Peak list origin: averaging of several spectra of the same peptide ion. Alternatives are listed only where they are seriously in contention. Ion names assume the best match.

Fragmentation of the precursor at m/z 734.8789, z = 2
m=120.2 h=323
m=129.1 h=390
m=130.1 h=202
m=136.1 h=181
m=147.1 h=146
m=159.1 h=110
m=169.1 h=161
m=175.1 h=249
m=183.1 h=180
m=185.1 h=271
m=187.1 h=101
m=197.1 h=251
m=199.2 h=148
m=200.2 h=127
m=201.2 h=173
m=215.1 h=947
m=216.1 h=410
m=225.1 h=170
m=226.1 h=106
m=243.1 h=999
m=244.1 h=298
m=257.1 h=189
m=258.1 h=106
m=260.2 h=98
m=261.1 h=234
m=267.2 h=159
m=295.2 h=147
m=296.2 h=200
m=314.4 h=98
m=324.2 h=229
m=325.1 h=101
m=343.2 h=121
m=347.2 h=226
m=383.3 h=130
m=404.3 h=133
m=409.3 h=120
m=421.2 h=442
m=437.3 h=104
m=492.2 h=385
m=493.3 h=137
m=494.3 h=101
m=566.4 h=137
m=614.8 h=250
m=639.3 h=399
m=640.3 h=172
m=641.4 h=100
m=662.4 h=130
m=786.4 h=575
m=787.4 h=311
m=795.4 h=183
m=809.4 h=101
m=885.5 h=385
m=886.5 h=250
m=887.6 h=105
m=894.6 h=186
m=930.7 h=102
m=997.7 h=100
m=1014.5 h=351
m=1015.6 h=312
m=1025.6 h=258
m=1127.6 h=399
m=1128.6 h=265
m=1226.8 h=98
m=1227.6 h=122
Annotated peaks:
m/z 120.2: imm(F)
m/z 129.1: y1-H2O
m/z 147.1: y1
m/z 215.1: a2
m/z 243.1: b2
m/z 261.1: y2
m/z 314.4: a3
m/z 324.2: b3-H2O
m/z 421.2: y3
m/z 437.3: b4-H2O
m/z 492.2: y4
m/z 493.3: y4 iso1
m/z 566.4: b5-H2O
m/z 639.3: y5
m/z 640.3: y5 iso1
m/z 786.4: y6
m/z 787.4: y6 iso1
m/z 885.5: y7
m/z 886.5: y7 iso1
m/z 1014.5: y8
m/z 1127.6: y9
m/z 1128.6: y9 iso1
m/z 1226.8: y10
First choice: ELVLEVFFAC(cam)NK (confidence 0.99)
PTMs: carbamidomethylation on C10 | Share of listed intensity explained: 53% | Backbone bonds with an ion: 10 of 11 | Order not shown by the fragments: E1-L2

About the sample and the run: Source species: Zea mays. The method of fragmentation was HCD. The fragment scans are low resolution (about ±0.5 m/z).